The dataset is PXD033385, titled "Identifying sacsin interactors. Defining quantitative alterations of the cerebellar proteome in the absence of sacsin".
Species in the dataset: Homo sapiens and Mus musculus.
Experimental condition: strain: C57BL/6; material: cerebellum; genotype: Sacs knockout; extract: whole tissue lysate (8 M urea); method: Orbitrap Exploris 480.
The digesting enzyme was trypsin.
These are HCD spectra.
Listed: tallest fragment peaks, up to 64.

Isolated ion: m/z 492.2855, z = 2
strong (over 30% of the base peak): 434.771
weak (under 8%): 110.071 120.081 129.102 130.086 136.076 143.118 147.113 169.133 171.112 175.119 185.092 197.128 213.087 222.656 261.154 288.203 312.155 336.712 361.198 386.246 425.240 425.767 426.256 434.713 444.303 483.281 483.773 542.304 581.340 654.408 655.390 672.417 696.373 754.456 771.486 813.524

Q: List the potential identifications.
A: DPVLDRIR (almost certain, 99%)

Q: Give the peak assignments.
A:
169.133,internal-PV-28
175.119,y1
185.092,a2
197.128,internal-PV
213.087,b2
288.203,y2
312.155,b3
336.712,y5^2
386.246,y6^2
425.240,b4
425.767,y7-18^2
426.256,y7-17^2
434.771,y7^2
444.303,y3
483.281,parent-18^2
483.773,parent-17^2
542.304,y4-17
581.340,internal-PVLDR
654.408,y5-18
655.390,y5-17
672.417,y5
696.373,b6
754.456,y6-17
771.486,y6

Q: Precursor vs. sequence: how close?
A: With a calculated m/z of 492.2853, the error comes to +0.5 ppm.

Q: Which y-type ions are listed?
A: y1, y2, y3, y5, y6 and y7.

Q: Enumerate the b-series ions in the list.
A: b2, b3, b4 and b6.